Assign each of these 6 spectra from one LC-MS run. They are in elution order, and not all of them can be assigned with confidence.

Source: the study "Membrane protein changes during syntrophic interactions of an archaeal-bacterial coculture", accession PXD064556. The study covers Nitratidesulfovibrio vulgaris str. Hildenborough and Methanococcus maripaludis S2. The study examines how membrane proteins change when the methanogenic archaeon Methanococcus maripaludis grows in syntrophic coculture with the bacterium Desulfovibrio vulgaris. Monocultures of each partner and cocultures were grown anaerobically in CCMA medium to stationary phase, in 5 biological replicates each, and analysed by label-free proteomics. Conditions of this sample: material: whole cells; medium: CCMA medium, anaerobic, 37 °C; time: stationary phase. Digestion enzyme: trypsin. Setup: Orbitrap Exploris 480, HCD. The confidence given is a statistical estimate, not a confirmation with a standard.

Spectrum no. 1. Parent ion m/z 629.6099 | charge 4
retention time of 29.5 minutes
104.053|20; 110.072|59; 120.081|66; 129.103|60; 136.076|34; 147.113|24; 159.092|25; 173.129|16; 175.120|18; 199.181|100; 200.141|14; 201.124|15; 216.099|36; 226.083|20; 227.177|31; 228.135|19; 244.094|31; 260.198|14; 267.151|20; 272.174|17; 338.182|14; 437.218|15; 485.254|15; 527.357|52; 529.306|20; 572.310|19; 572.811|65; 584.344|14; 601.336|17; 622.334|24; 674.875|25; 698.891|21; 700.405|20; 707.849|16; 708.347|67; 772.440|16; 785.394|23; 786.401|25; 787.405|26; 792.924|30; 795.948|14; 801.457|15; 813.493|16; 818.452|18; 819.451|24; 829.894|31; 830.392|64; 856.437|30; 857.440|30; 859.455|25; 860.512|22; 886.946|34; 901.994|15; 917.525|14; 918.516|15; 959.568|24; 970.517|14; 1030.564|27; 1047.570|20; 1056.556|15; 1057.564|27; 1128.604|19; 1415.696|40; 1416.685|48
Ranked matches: {"ISHFIGKDITVHHAVFWPGILK": 0.99}
Modified residues: none; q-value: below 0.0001; Neutral mass: 2514.410 Da; Residues whose order the peaks leave open: I5-H12, H13-A14, P18-I20
Peak identities:
104.053|20 = ?; 110.072|59 = imm H; 120.081|66 = imm F; 129.103|60 = y1-H2O; 136.076|34 = ?; 147.113|24 = y1; 159.092|25 = imm W; 173.129|16 = a2; 175.120|18 = ?; 199.181|100 = ?; 200.141|14 = ?; 201.124|15 = b2; 216.099|36 = ?; 226.083|20 = ?; 227.177|31 = ?; 228.135|19 = ?; 244.094|31 = ?; 260.198|14 = y2; 267.151|20 = ?; 272.174|17 = ?; 338.182|14 = b3; 437.218|15 = ?; 485.254|15 = b4; 527.357|52 = y5; 529.306|20 = ?; 572.310|19 = ?; 572.811|65 = ?; 584.344|14 = y10++; 601.336|17 = y21++++; 622.334|24 = ?; 674.875|25 = b12++; 698.891|21 = ?; 700.405|20 = ?; 707.849|16 = ?; 708.347|67 = ?; 772.440|16 = y20+++; 785.394|23 = ?; 786.401|25 = ?; 787.405|26 = ?; 792.924|30 = ?; 795.948|14 = ?; 801.457|15 = y21+++; 813.493|16 = ?; 818.452|18 = ?; 819.451|24 = b15-H2O++; 829.894|31 = ?; 830.392|64 = ?; 856.437|30 = ?; 857.440|30 = ?; 859.455|25 = ?; 860.512|22 = y7; 886.946|34 = ?; 901.994|15 = b16++; 917.525|14 = ?; 918.516|15 = ?; 959.568|24 = y8; 970.517|14 = ?; 1030.564|27 = ?; 1047.570|20 = ?; 1056.556|15 = ?; 1057.564|27 = ?; 1128.604|19 = b20++; 1415.696|40 = ?; 1416.685|48 = ?

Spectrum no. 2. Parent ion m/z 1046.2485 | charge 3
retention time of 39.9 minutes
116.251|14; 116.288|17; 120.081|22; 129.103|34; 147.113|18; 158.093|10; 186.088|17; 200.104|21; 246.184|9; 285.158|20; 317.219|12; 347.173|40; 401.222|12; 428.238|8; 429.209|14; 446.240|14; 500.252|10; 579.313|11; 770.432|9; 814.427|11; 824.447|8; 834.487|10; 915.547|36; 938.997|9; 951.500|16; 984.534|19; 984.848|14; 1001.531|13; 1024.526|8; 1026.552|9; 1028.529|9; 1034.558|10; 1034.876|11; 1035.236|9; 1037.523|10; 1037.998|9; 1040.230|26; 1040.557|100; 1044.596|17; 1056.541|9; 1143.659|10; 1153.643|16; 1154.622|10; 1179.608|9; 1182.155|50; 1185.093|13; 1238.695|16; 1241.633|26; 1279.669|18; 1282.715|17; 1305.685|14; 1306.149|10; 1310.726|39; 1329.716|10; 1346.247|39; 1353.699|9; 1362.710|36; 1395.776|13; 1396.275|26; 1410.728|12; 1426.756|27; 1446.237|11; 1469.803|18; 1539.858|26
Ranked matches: {"QAFVAGSIGPTGHFVKPLGEVEPAALVAAFR": 0.90}
Modified residues: none; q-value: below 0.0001; Neutral mass: 3135.724 Da; Residues whose order the peaks leave open: Q1-A2, G6-S7, P10-V15, P17-L18, G19-E20, P23-R31
Peak identities:
116.251|14 = ?; 116.288|17 = ?; 120.081|22 = imm F; 129.103|34 = ?; 147.113|18 = ?; 158.093|10 = y1-NH3; 186.088|17 = ?; 200.104|21 = b2; 246.184|9 = ?; 285.158|20 = ?; 317.219|12 = ?; 347.173|40 = b3; 401.222|12 = ?; 428.238|8 = ?; 429.209|14 = ?; 446.240|14 = b4; 500.252|10 = b5-NH3; 579.313|11 = ?; 770.432|9 = y15++; 814.427|11 = ?; 824.447|8 = ?; 834.487|10 = y16++; 915.547|36 = y9; 938.997|9 = ?; 951.500|16 = ?; 984.534|19 = ?; 984.848|14 = ?; 1001.531|13 = ?; 1024.526|8 = ?; 1026.552|9 = ?; 1028.529|9 = ?; 1034.558|10 = ?; 1034.876|11 = ?; 1035.236|9 = ?; 1037.523|10 = ?; 1037.998|9 = ?; 1040.230|26 = precursor-H2O+++; 1040.557|100 = precursor-NH3+++; 1044.596|17 = y10; 1056.541|9 = ?; 1143.659|10 = y11; 1153.643|16 = y22++; 1154.622|10 = ?; 1179.608|9 = ?; 1182.155|50 = y23++; 1185.093|13 = ?; 1238.695|16 = y24++; 1241.633|26 = ?; 1279.669|18 = ?; 1282.715|17 = ?; 1305.685|14 = ?; 1306.149|10 = ?; 1310.726|39 = y26++; 1329.716|10 = y13; 1346.247|39 = y27++; 1353.699|9 = ?; 1362.710|36 = ?; 1395.776|13 = y28++; 1396.275|26 = y28++ isotope; 1410.728|12 = ?; 1426.756|27 = ?; 1446.237|11 = ?; 1469.803|18 = ?; 1539.858|26 = y15

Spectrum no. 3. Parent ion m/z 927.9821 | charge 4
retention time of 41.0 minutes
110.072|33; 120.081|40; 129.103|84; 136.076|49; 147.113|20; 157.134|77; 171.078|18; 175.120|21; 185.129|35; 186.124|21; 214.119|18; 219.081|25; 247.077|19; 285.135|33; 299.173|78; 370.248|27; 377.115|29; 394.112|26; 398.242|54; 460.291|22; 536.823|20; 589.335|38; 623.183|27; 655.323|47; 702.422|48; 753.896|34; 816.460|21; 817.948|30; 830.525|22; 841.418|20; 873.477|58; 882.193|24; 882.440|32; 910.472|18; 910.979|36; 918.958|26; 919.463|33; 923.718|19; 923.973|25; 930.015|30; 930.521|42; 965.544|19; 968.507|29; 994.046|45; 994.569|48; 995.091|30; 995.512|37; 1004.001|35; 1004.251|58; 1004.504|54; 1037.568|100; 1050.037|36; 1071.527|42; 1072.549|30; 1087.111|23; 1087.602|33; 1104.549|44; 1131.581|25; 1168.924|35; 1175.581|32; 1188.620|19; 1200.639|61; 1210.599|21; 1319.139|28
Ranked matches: {"AINVVTEKAFDTGTYYDWKGDFDLEKLEATIR": 0.90}
Modified residues: none; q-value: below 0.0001; Neutral mass: 3707.899 Da; Residues whose order the peaks leave open: A1-I2, T6-T12, G13-Y15, G20-D23, L24-E25, A29-I31
Peak identities:
110.072|33 = ?; 120.081|40 = imm F; 129.103|84 = ?; 136.076|49 = imm Y; 147.113|20 = ?; 157.134|77 = a2; 171.078|18 = ?; 175.120|21 = y1; 185.129|35 = b2; 186.124|21 = y3-H2O++; 214.119|18 = ?; 219.081|25 = ?; 247.077|19 = ?; 285.135|33 = ?; 299.173|78 = b3; 370.248|27 = a4; 377.115|29 = ?; 394.112|26 = ?; 398.242|54 = b4; 460.291|22 = y4; 536.823|20 = y9++; 589.335|38 = y5; 623.183|27 = ?; 655.323|47 = ?; 702.422|48 = y6; 753.896|34 = y13++; 816.460|21 = ?; 817.948|30 = y14++; 830.525|22 = y7; 841.418|20 = ?; 873.477|58 = ?; 882.193|24 = ?; 882.440|32 = ?; 910.472|18 = ?; 910.979|36 = y15++; 918.958|26 = ?; 919.463|33 = ?; 923.718|19 = precursor-NH3++++; 923.973|25 = precursor-NH3++++ isotope; 930.015|30 = ?; 930.521|42 = ?; 965.544|19 = ?; 968.507|29 = y16++; 994.046|45 = ?; 994.569|48 = ?; 995.091|30 = ?; 995.512|37 = ?; 1004.001|35 = ?; 1004.251|58 = ?; 1004.504|54 = ?; 1037.568|100 = ?; 1050.037|36 = y17++; 1071.527|42 = y27+++; 1072.549|30 = ?; 1087.111|23 = ?; 1087.602|33 = ?; 1104.549|44 = y28+++; 1131.581|25 = ?; 1168.924|35 = ?; 1175.581|32 = y30+++; 1188.620|19 = ?; 1200.639|61 = ?; 1210.599|21 = y20++; 1319.139|28 = ?

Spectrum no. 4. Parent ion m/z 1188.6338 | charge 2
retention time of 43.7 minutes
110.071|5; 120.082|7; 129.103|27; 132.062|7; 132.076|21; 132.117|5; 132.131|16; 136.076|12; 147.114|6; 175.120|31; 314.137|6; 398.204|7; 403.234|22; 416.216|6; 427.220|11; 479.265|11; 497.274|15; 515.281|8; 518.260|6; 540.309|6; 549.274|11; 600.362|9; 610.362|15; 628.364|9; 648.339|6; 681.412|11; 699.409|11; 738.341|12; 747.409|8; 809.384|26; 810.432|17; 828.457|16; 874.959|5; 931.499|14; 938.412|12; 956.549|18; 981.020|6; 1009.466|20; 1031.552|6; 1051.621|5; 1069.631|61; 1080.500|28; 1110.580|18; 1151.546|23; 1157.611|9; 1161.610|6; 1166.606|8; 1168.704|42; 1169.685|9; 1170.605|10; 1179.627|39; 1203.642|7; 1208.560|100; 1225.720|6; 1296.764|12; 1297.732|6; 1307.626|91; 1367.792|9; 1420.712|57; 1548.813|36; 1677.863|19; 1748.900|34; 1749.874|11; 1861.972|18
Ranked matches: {"GVGTTVLAEKIVGAAAEAGYDLDR": 0.99}
Modified residues: none; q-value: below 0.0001; Neutral mass: 2375.253 Da; Residues whose order the peaks leave open: G1-V2, G3-T4, G19-Y20, L22-D23
Peak identities:
110.071|5 = ?; 120.082|7 = ?; 129.103|27 = a2; 132.062|7 = ?; 132.076|21 = ?; 132.117|5 = ?; 132.131|16 = ?; 136.076|12 = imm Y; 147.114|6 = ?; 175.120|31 = y1; 314.137|6 = ?; 398.204|7 = b5-H2O; 403.234|22 = y3; 416.216|6 = b5; 427.220|11 = ?; 479.265|11 = ?; 497.274|15 = b6-H2O; 515.281|8 = b6; 518.260|6 = y4; 540.309|6 = ?; 549.274|11 = ?; 600.362|9 = ?; 610.362|15 = b7-H2O; 628.364|9 = b7; 648.339|6 = ?; 681.412|11 = ?; 699.409|11 = b8; 738.341|12 = y6; 747.409|8 = ?; 809.384|26 = y7; 810.432|17 = b9-H2O; 828.457|16 = b9; 874.959|5 = y17++; 931.499|14 = y18++; 938.412|12 = y8; 956.549|18 = b10; 981.020|6 = y19++; 1009.466|20 = y9; 1031.552|6 = y20++; 1051.621|5 = b11-H2O; 1069.631|61 = b11; 1080.500|28 = y10; 1110.580|18 = y22++; 1151.546|23 = y11; 1157.611|9 = ?; 1161.610|6 = ?; 1166.606|8 = ?; 1168.704|42 = b12; 1169.685|9 = ?; 1170.605|10 = ?; 1179.627|39 = precursor-H2O++; 1203.642|7 = ?; 1208.560|100 = y12; 1225.720|6 = b13; 1296.764|12 = b14; 1297.732|6 = ?; 1307.626|91 = y13; 1367.792|9 = b15; 1420.712|57 = y14; 1548.813|36 = y15; 1677.863|19 = y16; 1748.900|34 = y17; 1749.874|11 = ?; 1861.972|18 = y18

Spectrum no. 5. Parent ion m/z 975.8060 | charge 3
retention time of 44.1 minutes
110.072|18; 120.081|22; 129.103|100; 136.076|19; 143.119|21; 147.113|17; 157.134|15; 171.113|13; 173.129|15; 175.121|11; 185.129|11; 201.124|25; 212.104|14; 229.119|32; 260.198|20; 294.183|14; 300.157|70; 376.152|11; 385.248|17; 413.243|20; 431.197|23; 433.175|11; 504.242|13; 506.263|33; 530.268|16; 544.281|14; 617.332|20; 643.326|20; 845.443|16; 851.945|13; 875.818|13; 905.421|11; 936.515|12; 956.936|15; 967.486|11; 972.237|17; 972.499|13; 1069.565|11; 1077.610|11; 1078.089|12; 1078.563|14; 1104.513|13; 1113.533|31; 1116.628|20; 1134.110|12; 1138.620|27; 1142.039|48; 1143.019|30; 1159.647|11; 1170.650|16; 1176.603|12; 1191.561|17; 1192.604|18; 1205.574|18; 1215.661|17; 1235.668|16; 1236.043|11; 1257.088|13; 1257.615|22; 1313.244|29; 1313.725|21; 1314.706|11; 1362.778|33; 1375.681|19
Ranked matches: {"LDAIMVGPYDLSGSMGLTAQFDHPDFK": 0.99}
Modified residues: none; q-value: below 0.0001; Neutral mass: 2924.396 Da; Residues whose order the peaks leave open: L1-D2, P8-M15, G16-L17, A19-Q20, F21-D22, P24-D25
Peak identities:
110.072|18 = imm H; 120.081|22 = imm F; 129.103|100 = y1-H2O; 136.076|19 = imm Y; 143.119|21 = ?; 147.113|17 = y1; 157.134|15 = ?; 171.113|13 = ?; 173.129|15 = ?; 175.121|11 = ?; 185.129|11 = ?; 201.124|25 = a2; 212.104|14 = ?; 229.119|32 = b2; 260.198|20 = ?; 294.183|14 = y2; 300.157|70 = b3; 376.152|11 = PYD internal; 385.248|17 = a4; 413.243|20 = b4; 431.197|23 = DAIM internal; 433.175|11 = GPYD internal; 504.242|13 = ?; 506.263|33 = y4; 530.268|16 = ?; 544.281|14 = b5; 617.332|20 = ?; 643.326|20 = y5; 845.443|16 = ?; 851.945|13 = ?; 875.818|13 = ?; 905.421|11 = y7; 936.515|12 = ?; 956.936|15 = ?; 967.486|11 = ?; 972.237|17 = ?; 972.499|13 = ?; 1069.565|11 = ?; 1077.610|11 = ?; 1078.089|12 = ?; 1078.563|14 = ?; 1104.513|13 = y9; 1113.533|31 = y20++; 1116.628|20 = ?; 1134.110|12 = ?; 1138.620|27 = ?; 1142.039|48 = y21++; 1143.019|30 = ?; 1159.647|11 = ?; 1170.650|16 = ?; 1176.603|12 = ?; 1191.561|17 = y22++; 1192.604|18 = ?; 1205.574|18 = y10; 1215.661|17 = ?; 1235.668|16 = ?; 1236.043|11 = ?; 1257.088|13 = y23++; 1257.615|22 = b12-H2O; 1313.244|29 = ?; 1313.725|21 = ?; 1314.706|11 = ?; 1362.778|33 = ?; 1375.681|19 = y12

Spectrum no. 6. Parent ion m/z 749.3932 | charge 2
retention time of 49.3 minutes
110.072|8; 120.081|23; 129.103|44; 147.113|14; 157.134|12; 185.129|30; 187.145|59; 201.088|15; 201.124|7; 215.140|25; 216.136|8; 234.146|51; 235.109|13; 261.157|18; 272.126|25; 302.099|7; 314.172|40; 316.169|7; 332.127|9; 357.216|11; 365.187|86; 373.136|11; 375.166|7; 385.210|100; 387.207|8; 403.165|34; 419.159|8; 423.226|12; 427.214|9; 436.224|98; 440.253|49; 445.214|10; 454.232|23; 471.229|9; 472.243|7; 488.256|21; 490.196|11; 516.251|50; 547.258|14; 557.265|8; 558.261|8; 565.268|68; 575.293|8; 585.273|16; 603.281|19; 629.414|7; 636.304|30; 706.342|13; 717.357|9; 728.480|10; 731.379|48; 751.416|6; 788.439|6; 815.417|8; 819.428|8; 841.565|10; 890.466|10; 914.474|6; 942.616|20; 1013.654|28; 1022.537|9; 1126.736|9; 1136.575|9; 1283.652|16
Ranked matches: {"TIFNSFWDIIKN": 0.45, "TLFNSFWDIIKN": 0.45}
Neutral mass: 1496.772 Da
Peak identities (best match):
110.072|8 = ?; 120.081|23 = imm F; 129.103|44 = ?; 147.113|14 = ?; 157.134|12 = ?; 185.129|30 = ?; 187.145|59 = a2; 201.088|15 = ?; 201.124|7 = ?; 215.140|25 = b2; 216.136|8 = ?; 234.146|51 = ?; 235.109|13 = ?; 261.157|18 = y2; 272.126|25 = ?; 302.099|7 = ?; 314.172|40 = ?; 316.169|7 = ?; 332.127|9 = ?; 357.216|11 = y3-NH3; 365.187|86 = ?; 373.136|11 = ?; 375.166|7 = ?; 385.210|100 = ?; 387.207|8 = ?; 403.165|34 = ?; 419.159|8 = ?; 423.226|12 = ?; 427.214|9 = ?; 436.224|98 = ?; 440.253|49 = ?; 445.214|10 = ?; 454.232|23 = ?; 471.229|9 = ?; 472.243|7 = ?; 488.256|21 = ?; 490.196|11 = ?; 516.251|50 = ?; 547.258|14 = ?; 557.265|8 = ?; 558.261|8 = ?; 565.268|68 = ?; 575.293|8 = ?; 585.273|16 = ?; 603.281|19 = ?; 629.414|7 = ?; 636.304|30 = ?; 706.342|13 = ?; 717.357|9 = ?; 728.480|10 = ?; 731.379|48 = ?; 751.416|6 = ?; 788.439|6 = y6; 815.417|8 = ?; 819.428|8 = ?; 841.565|10 = ?; 890.466|10 = ?; 914.474|6 = ?; 942.616|20 = ?; 1013.654|28 = ?; 1022.537|9 = y8; 1126.736|9 = ?; 1136.575|9 = y9; 1283.652|16 = y10